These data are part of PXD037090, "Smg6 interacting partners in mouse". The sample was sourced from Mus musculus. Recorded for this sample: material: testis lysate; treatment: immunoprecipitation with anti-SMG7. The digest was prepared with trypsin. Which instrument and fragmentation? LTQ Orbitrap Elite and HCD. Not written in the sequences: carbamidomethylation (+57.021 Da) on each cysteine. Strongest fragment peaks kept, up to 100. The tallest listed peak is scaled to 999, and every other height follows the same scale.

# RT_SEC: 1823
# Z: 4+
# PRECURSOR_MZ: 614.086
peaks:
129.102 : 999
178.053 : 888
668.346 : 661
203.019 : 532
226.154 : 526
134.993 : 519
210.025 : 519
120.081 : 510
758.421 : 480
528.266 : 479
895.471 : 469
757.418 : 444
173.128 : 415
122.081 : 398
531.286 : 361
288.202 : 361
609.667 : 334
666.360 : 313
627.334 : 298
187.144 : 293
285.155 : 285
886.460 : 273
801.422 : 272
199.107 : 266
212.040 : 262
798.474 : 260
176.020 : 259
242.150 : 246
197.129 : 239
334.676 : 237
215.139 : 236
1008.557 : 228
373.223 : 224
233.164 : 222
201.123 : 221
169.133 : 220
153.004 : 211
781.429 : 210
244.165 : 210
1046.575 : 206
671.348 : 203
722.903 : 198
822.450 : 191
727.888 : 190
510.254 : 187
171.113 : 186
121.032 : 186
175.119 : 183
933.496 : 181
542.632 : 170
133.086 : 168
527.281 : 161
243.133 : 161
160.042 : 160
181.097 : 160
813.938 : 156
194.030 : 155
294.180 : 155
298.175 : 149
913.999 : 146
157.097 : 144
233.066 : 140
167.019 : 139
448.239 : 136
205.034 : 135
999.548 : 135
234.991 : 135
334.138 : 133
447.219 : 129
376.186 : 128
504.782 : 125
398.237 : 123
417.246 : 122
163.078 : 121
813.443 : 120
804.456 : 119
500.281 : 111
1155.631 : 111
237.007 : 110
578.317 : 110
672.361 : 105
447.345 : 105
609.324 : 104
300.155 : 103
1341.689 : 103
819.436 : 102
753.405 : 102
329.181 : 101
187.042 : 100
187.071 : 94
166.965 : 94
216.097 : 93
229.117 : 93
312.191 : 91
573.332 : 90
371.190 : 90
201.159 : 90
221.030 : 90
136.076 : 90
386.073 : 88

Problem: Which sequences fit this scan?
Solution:
#1 VPTITDPKFIDAFLNIHNELR [99%]

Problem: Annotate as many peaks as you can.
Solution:
* 120.08 = imm. F
* 169.13 = a2
* 175.12 = y1
* 197.13 = b2
* 288.20 = y2
* 294.18 = internal PTI-H2O
* 298.18 = b3
* 300.16 = internal IDA
* 312.19 = internal PTI
* 334.14 = internal DAF
* 334.68 = y5^2
* 373.22 = internal PKF
* 376.19 = internal FID
* 417.25 = y3
* 448.24 = y7^2
* 500.28 = b9^2
* 504.78 = y8^2
* 528.27 = internal PTITD
* 531.29 = y4
* 578.32 = y9^2
* 609.32 = b6-H2O
* 609.67 = y15^3
* 627.33 = b6
* 668.35 = y5
* 671.35 = y11^2
* 727.89 = y12^2
* 781.43 = y6
* 801.42 = y13^2
* 895.47 = y7
* 914.00 = y15^2
* 999.55 = b9
* 1008.56 = y8
* 1155.63 = y9
* 1341.69 = y11

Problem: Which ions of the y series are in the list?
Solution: y1, y2, y3, y4, y5, y6, y7, y8, y9, y11, y12, y13 and y15.

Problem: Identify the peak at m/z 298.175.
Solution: m/z 298.175 represents b3, namely the first 3 residues (VPT), charge 1+.

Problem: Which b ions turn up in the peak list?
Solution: b2, b3, b6 and b9.

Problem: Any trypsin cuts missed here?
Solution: 1, C-terminal to K8.